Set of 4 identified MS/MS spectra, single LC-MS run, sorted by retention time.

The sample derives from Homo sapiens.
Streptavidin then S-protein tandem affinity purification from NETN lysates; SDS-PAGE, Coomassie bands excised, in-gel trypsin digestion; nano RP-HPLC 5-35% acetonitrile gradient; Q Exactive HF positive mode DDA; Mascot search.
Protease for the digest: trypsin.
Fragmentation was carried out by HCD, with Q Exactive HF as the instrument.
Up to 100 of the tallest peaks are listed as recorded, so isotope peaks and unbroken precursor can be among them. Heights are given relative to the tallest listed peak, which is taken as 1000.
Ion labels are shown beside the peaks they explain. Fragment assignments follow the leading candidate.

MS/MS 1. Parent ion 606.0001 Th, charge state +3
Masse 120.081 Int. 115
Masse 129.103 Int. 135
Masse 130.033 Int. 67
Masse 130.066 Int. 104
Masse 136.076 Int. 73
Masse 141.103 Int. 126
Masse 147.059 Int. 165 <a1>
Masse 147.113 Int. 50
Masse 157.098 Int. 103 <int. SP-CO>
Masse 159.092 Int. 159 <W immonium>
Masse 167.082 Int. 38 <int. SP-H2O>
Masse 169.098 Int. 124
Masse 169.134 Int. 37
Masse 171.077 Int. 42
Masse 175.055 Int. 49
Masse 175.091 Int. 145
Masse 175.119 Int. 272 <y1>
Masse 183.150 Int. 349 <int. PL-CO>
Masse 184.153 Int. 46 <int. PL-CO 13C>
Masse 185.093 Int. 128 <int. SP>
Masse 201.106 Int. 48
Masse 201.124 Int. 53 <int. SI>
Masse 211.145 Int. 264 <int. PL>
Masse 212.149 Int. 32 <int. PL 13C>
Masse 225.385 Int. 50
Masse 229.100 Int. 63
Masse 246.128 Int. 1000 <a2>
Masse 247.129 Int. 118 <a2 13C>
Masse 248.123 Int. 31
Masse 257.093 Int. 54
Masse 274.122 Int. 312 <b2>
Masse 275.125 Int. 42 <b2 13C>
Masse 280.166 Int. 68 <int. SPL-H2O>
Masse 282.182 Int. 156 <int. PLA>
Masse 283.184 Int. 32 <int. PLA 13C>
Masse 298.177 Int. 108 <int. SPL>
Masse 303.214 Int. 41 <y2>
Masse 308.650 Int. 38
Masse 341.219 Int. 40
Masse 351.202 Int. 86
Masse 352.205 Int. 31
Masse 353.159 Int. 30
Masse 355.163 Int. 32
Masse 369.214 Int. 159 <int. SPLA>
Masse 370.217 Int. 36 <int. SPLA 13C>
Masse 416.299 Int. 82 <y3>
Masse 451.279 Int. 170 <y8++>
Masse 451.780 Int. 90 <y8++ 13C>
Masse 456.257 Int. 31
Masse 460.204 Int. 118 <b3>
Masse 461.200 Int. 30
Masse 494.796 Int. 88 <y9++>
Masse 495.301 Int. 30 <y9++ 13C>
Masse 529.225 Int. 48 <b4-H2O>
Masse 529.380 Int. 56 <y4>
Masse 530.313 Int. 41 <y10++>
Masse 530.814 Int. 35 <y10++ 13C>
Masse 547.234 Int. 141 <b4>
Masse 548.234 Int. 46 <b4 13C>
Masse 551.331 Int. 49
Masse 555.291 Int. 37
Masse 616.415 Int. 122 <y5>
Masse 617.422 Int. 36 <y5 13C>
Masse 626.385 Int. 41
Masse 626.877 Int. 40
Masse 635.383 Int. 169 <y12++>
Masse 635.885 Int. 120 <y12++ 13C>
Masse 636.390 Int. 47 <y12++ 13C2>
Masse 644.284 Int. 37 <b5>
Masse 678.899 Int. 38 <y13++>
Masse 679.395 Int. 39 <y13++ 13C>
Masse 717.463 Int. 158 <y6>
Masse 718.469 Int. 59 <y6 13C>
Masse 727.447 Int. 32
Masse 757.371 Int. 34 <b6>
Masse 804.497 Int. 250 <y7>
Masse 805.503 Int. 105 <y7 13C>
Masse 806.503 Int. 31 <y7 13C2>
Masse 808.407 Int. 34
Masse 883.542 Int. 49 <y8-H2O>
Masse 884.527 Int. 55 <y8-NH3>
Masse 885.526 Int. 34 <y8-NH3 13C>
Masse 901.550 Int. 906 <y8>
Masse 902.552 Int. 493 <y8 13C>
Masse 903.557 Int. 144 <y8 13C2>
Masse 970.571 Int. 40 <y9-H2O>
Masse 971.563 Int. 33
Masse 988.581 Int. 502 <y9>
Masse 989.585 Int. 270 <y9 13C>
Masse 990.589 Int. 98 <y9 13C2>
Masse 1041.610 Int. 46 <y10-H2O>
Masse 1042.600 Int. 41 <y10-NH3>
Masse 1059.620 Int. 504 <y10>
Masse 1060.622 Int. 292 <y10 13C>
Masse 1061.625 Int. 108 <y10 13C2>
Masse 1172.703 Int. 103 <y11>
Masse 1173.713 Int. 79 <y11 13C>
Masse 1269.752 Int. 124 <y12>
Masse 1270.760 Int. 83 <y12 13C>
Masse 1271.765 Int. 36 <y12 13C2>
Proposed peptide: C[+71.0371]VWSPLASPSTSILKR
Match confidence: probable

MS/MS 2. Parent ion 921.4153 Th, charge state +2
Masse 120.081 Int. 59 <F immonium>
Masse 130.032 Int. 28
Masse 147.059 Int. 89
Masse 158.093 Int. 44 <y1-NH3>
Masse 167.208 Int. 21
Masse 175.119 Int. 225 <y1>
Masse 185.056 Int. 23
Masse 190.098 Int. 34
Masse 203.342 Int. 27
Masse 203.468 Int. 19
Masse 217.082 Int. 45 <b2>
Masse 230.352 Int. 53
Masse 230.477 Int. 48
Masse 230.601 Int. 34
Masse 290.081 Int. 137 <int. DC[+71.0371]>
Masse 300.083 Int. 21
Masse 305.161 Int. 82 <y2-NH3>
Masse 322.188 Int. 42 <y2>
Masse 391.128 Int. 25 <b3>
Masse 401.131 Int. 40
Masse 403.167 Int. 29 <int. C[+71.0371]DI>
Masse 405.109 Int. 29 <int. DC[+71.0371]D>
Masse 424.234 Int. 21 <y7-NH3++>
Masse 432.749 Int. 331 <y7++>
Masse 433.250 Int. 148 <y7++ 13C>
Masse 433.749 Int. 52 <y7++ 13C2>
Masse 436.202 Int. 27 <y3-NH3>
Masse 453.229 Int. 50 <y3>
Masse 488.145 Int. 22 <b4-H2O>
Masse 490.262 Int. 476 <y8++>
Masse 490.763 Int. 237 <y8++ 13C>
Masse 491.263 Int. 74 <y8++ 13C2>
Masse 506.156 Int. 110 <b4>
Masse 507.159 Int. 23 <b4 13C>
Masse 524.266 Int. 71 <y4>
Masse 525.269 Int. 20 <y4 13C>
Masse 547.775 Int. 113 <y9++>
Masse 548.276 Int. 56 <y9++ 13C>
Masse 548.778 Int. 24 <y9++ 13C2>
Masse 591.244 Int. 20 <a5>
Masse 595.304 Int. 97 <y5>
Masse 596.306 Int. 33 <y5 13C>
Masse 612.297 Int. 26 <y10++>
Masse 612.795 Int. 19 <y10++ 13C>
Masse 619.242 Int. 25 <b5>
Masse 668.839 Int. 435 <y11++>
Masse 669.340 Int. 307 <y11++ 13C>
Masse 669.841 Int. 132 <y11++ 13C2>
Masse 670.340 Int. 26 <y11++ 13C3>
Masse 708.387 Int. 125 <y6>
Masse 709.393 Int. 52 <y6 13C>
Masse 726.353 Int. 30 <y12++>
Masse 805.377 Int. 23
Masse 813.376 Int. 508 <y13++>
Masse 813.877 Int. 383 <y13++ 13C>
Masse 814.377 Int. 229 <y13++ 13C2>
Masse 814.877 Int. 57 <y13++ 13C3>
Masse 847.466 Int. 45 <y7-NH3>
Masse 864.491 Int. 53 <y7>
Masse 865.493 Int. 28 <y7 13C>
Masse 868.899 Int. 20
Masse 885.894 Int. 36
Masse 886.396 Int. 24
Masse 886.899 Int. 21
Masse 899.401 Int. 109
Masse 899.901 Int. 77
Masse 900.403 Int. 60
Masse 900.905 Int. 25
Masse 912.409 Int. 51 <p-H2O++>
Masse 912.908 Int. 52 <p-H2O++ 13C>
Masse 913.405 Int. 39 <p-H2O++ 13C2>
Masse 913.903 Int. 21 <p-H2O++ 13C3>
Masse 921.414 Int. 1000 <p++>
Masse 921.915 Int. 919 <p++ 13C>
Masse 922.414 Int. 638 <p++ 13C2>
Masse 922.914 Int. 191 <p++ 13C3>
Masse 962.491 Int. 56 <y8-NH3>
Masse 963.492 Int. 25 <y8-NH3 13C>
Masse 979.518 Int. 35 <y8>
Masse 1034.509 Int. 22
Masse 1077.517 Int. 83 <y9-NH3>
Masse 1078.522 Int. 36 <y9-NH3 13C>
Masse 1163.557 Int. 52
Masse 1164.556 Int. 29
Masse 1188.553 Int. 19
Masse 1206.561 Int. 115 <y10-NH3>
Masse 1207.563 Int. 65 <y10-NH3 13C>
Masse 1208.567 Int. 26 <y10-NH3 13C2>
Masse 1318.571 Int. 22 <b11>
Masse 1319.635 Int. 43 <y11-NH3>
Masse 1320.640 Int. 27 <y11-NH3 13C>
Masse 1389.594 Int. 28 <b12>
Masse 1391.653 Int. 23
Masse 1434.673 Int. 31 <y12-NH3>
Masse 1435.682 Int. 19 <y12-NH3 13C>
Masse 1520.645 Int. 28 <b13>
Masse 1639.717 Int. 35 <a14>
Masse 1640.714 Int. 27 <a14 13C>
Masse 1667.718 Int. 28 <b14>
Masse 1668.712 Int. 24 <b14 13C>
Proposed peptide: TDC[+71.0371]DIEDDRLAAMFR
Match confidence: probable

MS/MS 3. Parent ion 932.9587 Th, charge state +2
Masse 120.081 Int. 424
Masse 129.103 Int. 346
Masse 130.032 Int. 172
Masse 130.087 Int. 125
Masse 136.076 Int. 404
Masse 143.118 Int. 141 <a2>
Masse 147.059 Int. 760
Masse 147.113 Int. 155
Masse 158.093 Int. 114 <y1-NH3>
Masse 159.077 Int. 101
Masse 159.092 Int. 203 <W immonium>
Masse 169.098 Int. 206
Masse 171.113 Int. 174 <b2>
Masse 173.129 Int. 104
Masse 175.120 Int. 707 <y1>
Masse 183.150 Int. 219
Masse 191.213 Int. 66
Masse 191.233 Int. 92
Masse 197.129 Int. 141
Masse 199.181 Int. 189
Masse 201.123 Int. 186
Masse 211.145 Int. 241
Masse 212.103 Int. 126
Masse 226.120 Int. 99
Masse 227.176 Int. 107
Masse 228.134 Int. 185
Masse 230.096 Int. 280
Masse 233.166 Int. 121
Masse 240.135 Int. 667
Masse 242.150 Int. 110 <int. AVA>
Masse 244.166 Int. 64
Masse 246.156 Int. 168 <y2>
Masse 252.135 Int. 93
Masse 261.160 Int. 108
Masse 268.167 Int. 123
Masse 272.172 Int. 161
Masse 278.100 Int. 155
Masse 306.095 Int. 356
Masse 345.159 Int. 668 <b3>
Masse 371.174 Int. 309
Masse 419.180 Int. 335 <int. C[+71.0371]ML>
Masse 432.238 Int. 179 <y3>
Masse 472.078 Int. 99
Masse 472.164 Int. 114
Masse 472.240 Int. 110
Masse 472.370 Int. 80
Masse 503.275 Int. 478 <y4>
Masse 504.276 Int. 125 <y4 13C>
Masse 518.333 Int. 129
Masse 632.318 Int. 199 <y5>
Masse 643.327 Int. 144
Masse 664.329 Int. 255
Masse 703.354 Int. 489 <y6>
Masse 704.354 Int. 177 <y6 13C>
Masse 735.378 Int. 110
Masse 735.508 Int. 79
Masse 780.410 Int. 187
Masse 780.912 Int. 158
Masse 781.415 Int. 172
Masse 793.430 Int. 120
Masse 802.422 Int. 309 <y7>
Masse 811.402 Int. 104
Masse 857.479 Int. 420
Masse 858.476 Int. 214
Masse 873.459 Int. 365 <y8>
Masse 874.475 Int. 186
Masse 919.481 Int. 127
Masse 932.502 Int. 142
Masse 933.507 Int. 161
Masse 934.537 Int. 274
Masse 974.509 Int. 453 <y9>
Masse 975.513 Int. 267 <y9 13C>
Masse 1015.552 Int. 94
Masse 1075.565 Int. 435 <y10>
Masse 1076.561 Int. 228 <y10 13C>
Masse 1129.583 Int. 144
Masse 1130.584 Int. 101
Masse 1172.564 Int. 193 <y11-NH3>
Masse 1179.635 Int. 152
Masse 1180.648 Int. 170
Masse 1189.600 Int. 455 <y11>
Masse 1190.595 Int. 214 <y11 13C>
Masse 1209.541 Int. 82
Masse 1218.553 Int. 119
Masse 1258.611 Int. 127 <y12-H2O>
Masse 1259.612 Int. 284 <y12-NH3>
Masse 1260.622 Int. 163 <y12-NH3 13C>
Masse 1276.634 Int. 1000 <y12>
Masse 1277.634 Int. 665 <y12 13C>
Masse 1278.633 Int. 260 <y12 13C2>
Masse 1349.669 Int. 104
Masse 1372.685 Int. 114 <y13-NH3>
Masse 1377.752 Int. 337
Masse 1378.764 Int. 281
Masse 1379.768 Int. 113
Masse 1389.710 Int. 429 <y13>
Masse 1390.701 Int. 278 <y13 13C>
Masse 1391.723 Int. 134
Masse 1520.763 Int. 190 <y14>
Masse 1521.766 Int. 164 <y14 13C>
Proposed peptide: AVC[+71.0371]MLSNTTAVAEAWAR
Match confidence: probable

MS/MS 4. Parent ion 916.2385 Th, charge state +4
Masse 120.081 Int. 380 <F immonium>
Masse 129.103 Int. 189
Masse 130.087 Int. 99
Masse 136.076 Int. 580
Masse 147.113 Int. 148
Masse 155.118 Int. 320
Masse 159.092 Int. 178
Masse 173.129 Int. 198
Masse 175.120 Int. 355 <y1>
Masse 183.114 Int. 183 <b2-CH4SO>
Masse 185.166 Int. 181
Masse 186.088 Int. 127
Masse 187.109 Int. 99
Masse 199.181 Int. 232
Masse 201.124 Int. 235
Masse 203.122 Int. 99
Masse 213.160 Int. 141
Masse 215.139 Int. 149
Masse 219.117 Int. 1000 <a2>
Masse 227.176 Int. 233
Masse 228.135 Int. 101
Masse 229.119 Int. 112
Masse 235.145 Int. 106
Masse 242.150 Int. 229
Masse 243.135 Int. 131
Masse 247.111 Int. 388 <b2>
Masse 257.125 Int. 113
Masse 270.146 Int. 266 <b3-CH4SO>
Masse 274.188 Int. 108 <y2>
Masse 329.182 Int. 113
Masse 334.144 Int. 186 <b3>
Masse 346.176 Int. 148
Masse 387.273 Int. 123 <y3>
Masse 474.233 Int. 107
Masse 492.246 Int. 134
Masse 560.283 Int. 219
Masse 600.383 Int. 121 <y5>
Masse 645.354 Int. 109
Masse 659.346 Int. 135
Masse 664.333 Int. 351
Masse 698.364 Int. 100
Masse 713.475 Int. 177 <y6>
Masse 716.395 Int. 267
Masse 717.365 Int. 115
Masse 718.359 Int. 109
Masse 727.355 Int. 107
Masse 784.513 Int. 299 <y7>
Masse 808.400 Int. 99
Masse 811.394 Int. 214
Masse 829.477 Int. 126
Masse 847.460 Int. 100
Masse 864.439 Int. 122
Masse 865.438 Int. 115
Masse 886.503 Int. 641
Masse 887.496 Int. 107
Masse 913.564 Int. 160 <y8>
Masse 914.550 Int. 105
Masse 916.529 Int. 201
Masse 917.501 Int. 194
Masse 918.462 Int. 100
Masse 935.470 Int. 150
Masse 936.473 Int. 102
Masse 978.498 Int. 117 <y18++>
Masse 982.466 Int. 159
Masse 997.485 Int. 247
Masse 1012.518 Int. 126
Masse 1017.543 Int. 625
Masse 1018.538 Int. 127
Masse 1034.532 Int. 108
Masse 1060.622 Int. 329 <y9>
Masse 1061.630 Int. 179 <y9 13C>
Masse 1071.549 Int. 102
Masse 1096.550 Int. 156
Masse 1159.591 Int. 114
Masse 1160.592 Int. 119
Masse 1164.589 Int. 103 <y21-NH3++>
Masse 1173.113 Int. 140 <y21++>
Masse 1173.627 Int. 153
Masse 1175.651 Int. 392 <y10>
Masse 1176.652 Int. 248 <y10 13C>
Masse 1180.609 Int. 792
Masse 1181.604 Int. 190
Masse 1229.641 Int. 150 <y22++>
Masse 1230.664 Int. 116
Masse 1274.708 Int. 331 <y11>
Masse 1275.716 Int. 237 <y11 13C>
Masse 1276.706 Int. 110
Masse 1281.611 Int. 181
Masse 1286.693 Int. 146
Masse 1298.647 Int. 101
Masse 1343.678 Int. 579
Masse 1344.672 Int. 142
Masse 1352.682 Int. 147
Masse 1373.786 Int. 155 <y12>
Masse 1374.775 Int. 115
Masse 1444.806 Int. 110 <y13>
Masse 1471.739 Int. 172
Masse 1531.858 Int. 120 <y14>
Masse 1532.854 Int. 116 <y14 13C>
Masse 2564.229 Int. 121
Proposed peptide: M(ox)VSSIIDSLEILFNKGETHSAVVDFEALNVIVR
Match confidence: secure